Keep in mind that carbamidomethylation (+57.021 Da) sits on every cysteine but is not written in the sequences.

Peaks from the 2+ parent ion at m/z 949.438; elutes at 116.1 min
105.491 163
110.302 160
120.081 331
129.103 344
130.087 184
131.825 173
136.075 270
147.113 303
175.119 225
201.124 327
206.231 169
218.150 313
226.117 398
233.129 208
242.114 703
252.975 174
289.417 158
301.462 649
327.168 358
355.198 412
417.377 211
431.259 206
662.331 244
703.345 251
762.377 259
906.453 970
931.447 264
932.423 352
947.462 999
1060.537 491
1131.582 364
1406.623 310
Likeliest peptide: GSVTFDCALGQEMANVAK (probable, 90%)
Modified residues: only the fixed ones
Calculated mass: 1896.8710 Da
Matched intensity: 47%
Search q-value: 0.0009
Neutral mass: 1896.861 Da
Interpreted peaks:
105.491 163 ?
110.302 160 ?
120.081 331 imm(F)
129.103 344 y1-H2O
130.087 184 y1-NH3
131.825 173 ?
136.075 270 ?
147.113 303 y1
175.119 225 ?
201.124 327 y2-NH3
206.231 169 ?
218.150 313 y2
226.117 398 b3-H2O
233.129 208 ?
242.114 703 ?
252.975 174 ?
289.417 158 ?
301.462 649 ?
327.168 358 b4-H2O
355.198 412 ?
417.377 211 ?
431.259 206 y4
662.331 244 ?
703.345 251 ?
762.377 259 y7
906.453 970 ?
931.447 264 ?
932.423 352 ?
947.462 999 y9
1060.537 491 y10
1131.582 364 y11
1406.623 310 y13

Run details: The biological material was derived from Sus scrofa domesticus. Proteins were subjected to digestion with trypsin. Measured on Q Exactive HF (HCD).